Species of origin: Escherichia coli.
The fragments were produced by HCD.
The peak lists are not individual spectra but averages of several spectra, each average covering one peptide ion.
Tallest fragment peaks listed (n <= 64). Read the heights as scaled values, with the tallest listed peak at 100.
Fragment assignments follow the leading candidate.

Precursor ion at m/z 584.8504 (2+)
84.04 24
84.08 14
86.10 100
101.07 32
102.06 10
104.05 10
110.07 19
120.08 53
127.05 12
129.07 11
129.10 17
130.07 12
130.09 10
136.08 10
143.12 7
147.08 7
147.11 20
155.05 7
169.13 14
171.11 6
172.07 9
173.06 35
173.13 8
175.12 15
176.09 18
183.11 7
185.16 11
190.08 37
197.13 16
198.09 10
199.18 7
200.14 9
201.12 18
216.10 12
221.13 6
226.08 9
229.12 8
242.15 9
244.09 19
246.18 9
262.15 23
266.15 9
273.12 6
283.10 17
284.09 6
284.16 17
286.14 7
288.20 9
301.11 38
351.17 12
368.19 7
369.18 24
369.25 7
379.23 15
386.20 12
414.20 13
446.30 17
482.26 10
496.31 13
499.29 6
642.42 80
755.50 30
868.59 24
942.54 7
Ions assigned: 147.11 -> y1; 246.18 -> y2; 446.30 -> y4; 642.42 -> y6; 755.50 -> y7; 868.59 -> y8; 173.06 -> b2; 301.11 -> b3; 414.20 -> b4; 129.10 -> y1-H2O; 130.09 -> y1-NH3; 369.25 -> y7-H2O(2+); 155.05 -> b2-H2O; 283.10 -> b3-H2O; 284.09 -> b3-NH3; 273.12 -> a3; 386.20 -> a4; 266.15 -> internal-PVS-H2O; 284.16 -> internal-PVS; 496.31 -> internal-PVSLV; 84.04 -> immonium Q-NH3; 84.08 -> immonium K-NH3; 86.10 -> immonium L/I; 101.07 -> immonium Q
Interpretation: GN(+0.98)QLLPVSLVK
Match probability: 0.99
Also possible: n/a
Mods: deamidation on N2
Monoisotopic mass: 1167.6863 Da
Explained intensity: 52%
Backbone bonds with an ion: 7 of 10
Protein's organism: Escherichia coli
Residues whose order the peaks leave open: G1-N2, P6-V7, S8-L9